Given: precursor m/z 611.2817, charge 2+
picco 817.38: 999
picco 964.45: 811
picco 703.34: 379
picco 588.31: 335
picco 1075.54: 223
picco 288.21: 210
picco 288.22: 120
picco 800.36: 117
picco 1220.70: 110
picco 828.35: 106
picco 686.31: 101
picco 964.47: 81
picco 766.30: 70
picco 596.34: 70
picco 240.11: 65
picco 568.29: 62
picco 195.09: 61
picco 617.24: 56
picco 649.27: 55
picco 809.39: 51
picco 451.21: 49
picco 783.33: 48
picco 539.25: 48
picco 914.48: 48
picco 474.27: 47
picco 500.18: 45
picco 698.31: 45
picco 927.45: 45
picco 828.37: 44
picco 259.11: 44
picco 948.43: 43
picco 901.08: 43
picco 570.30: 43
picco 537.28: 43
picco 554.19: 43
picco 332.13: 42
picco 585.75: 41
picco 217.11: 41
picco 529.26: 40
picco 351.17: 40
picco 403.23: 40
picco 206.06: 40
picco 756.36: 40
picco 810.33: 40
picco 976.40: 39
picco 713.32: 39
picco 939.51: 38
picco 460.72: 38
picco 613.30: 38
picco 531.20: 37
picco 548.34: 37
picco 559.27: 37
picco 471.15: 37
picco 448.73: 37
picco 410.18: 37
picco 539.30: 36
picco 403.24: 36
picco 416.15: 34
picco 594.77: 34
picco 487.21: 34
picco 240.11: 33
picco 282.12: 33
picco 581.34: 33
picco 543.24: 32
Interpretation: EQFNDNADIR
Estimated confidence: secure
Mods: none
Chemical formula: C50H76N16O20
Precursor error: +5.5 ppm
Explained intensity: 53%
Bond coverage: 7 of 9
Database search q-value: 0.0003
Source protein: 60S ribosomal protein L7a (PBK173_000244000, A0A0Y9X651)
Protein's organism: Plasmodium berghei
Neutral mass: 1220.549 Da
Order taken from the database: E1-Q2, I9-R10
Explained peaks:
picco 817.38: 999 y7
picco 964.45: 811 y8
picco 703.34: 379 y6
picco 588.31: 335 y5
picco 1075.54: 223 ?
picco 288.21: 210 y2
picco 288.22: 120 ?
picco 800.36: 117 y7-NH3
picco 1220.70: 110 ?
picco 828.35: 106 ?
picco 686.31: 101 y6-NH3
picco 964.47: 81 ?
picco 766.30: 70 ?
picco 596.34: 70 ?
picco 240.11: 65 ?
picco 568.29: 62 ?
picco 195.09: 61 ?
picco 617.24: 56 ?
picco 649.27: 55 ?
picco 809.39: 51 ?
picco 451.21: 49 ?
picco 783.33: 48 ?
picco 539.25: 48 ?
picco 914.48: 48 ?
picco 474.27: 47 y4
picco 500.18: 45 ?
picco 698.31: 45 ?
picco 927.45: 45 ?
picco 828.37: 44 ?
picco 259.11: 44 ?
picco 948.43: 43 ?
picco 901.08: 43 ?
picco 570.30: 43 y5-H2O
picco 537.28: 43 ?
picco 554.19: 43 ?
picco 332.13: 42 ?
picco 585.75: 41 ?
picco 217.11: 41 ?
picco 529.26: 40 ?
picco 351.17: 40 ?
picco 403.23: 40 y3
picco 206.06: 40 ?
picco 756.36: 40 ?
picco 810.33: 40 ?
picco 976.40: 39 ?
picco 713.32: 39 ?
picco 939.51: 38 ?
picco 460.72: 38 ?
picco 613.30: 38 ?
picco 531.20: 37 ?
picco 548.34: 37 ?
picco 559.27: 37 ?
picco 471.15: 37 ?
picco 448.73: 37 ?
picco 410.18: 37 ?
picco 539.30: 36 ?
picco 403.24: 36 ?
picco 416.15: 34 int(DNAD)
picco 594.77: 34 ?
picco 487.21: 34 ?
picco 240.11: 33 ?
picco 282.12: 33 ?
picco 581.34: 33 ?
picco 543.24: 32 ?

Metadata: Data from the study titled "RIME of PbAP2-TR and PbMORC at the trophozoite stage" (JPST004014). The sample comes from Plasmodium berghei. Recorded for this sample: material: parasites from infected mouse whole blood; time: 12 h post infection (trophozoite stage); extract: anti-GFP chromatin immunoprecipitation (RIME). Peptides were generated by digestion with trypsin.